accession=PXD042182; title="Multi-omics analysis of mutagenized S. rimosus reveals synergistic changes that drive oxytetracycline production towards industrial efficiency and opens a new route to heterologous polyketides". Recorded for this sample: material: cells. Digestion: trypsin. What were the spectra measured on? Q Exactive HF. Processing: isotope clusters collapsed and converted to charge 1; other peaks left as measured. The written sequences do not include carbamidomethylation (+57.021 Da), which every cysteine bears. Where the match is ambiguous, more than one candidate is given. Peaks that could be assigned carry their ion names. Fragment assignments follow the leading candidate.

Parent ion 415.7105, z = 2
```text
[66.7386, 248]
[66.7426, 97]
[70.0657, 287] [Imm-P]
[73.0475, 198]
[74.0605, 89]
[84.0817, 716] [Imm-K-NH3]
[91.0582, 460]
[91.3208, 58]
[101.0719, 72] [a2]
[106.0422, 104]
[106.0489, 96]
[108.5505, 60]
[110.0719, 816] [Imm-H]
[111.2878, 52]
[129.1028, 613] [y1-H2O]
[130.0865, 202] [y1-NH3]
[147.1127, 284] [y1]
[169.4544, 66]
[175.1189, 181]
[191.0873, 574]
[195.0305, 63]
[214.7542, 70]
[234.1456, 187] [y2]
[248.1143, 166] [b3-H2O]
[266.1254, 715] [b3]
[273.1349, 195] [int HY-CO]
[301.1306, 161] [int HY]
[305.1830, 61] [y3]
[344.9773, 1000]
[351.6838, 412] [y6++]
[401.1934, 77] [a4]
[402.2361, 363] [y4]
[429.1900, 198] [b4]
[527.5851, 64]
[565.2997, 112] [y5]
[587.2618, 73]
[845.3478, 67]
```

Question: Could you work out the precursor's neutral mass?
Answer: 829.406 Da; that is (m/z − 1.00728) times 2.

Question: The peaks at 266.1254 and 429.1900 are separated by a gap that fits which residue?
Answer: The gap comes to 163.0646. The residue that fits is tyrosine (Y), residue mass 163.0633.

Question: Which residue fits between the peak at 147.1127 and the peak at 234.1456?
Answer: The match is serine (S): gap 87.0329, residue mass 87.0320.

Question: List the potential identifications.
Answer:
* GAHYPASK (very strong)

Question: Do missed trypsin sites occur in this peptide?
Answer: Zero.

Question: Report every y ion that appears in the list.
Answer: y1, y2, y3, y4, y5 and y6.

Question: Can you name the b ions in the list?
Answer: b3 and b4.

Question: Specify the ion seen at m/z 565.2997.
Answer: The annotation at m/z 565.2997 is y5, which stands for the last 5 residues (YPASK), charge 1+.